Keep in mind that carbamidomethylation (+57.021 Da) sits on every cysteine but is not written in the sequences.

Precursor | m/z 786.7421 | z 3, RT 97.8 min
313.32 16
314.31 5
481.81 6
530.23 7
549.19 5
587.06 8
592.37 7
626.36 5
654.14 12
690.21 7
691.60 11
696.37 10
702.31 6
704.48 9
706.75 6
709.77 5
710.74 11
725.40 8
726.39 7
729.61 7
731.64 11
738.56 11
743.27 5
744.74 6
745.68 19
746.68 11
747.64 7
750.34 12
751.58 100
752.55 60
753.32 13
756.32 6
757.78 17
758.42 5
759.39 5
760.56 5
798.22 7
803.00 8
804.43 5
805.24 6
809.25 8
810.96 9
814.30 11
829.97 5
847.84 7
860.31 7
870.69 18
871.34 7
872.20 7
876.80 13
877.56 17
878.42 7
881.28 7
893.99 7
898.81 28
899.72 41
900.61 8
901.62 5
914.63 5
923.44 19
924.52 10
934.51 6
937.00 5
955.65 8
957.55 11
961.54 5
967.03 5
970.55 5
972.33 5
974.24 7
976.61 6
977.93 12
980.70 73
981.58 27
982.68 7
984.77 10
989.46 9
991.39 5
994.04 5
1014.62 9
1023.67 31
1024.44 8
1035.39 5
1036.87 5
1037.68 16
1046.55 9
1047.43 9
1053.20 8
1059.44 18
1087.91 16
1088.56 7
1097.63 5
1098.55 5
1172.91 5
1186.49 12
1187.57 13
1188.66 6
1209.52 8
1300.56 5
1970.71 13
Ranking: {"SPTLYGISHDDLK[Label:13C(6)15N(2)]GDPLLDQR[Label:13C(6)15N(4)]": "secure"}
Elemental formula: C90[13C]12H162N22[15N]6O35
Calculated mass: 2357.1982 Da
Mass error: +2.7 ppm
Backbone bonds with an ion: 10 of 20
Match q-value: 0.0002
Neutral mass: 2357.204 Da
Identified fragments:
751.58	y6
980.70	y17^2+
752.55	y6 13C
1023.67	b19^2+
898.81	y16^2+
923.44	y8
1059.44	y9
870.69	y15^2+
757.78	y20^3+
313.32	y2
1087.91	y19^2+ or b20^2+
1186.49	b11
654.14	y17^3+ or y5
814.30	y14^2+
924.52	y8 13C
1014.62	b19-H2O^2+
725.40	y19^3+ or b20^3+
587.06	y10^2+
530.23	y9^2+
804.43	b15^2+

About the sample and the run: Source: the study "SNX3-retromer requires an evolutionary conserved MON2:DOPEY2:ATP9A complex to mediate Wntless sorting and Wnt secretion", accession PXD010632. The sample derives from Homo sapiens. The sample: strain: RPE-1; material: cell lysate; extract: GFP nanotrap immunoprecipitation; silac channels: GFP (light), GFP-SNX3 (medium), GFP-SNX12 (heavy). Digestion protease: trypsin. Measured on LTQ Orbitrap Velos (CID). Expect fragment mass errors of up to 0.5 m/z.